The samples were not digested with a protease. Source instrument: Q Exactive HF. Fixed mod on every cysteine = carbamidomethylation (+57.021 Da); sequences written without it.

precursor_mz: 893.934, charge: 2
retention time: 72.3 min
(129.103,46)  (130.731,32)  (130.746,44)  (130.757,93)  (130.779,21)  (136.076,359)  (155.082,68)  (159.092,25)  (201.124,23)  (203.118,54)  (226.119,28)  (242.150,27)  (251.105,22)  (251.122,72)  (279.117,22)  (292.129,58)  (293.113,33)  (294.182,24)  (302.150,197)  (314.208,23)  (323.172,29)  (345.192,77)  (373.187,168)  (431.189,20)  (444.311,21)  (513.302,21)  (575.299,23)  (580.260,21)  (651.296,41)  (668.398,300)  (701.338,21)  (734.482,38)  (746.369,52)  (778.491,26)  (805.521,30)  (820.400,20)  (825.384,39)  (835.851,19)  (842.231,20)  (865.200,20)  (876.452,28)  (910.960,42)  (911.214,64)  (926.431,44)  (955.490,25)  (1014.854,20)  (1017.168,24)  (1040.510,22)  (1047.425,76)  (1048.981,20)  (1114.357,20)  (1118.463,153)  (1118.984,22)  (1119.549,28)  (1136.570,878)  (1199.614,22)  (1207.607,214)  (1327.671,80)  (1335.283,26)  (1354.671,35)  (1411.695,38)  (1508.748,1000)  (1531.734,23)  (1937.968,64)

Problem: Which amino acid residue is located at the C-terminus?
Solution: Y, that is, tyrosine.

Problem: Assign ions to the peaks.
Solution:
- 825.384: y7
- 926.431: y8
- 1136.570: y10
- 1207.607: y11
- 1354.671: y12
- 1411.695: y13
- 1508.748: y14
- 820.400: y15 2+
- 279.117: b2
- 580.260: b5
- 651.296: b6
- 292.129: y2-H2O
- 293.113: y2-NH3
- 1119.549: y10-NH3
- 746.369: y14-NH3 2+
- 251.122: a2
- 155.082: int PG
- 302.150: int PGF
- 373.187: int PGFA
- 136.076: imm Y

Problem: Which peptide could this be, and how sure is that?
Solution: FMPGFAPLTSRGSQQY
Est. probability: 99%